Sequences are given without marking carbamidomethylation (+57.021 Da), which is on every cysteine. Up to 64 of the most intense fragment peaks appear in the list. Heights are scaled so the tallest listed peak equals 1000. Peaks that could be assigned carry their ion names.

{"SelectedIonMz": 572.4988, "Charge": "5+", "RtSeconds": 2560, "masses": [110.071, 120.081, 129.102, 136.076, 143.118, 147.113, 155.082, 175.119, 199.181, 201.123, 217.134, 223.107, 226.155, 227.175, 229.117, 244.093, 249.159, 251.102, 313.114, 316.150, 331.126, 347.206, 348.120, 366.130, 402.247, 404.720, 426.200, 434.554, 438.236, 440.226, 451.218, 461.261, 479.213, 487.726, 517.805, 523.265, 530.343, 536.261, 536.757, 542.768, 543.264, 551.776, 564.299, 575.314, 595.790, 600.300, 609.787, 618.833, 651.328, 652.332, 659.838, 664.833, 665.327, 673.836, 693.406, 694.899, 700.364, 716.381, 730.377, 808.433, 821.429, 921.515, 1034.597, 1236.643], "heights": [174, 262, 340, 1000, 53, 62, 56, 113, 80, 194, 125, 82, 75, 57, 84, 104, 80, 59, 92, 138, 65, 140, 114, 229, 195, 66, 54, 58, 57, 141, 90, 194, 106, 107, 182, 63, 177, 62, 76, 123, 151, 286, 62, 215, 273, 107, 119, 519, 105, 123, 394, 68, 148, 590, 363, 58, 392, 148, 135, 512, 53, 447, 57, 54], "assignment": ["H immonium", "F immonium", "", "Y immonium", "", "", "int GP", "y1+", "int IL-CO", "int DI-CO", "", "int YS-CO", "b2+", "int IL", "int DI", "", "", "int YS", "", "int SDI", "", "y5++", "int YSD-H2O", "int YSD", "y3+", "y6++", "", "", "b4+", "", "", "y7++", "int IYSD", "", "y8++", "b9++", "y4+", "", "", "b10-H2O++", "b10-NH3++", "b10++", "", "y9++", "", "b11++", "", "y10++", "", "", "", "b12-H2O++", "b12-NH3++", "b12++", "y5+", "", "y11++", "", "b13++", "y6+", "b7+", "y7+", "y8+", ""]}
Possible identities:
#1 KPPDHVFHSGPFIYSDILDYKNLR | 0.99
PTMs: none; Calculated mass: 2857.4551 Da; Precursor error: +0.9 ppm; Intensity explained: 74%; Cleavages seen: 17 of 23; Precursor neutral mass: 2857.458 Da

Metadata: These are HCD spectra. Sample: chemically synthesised peptides.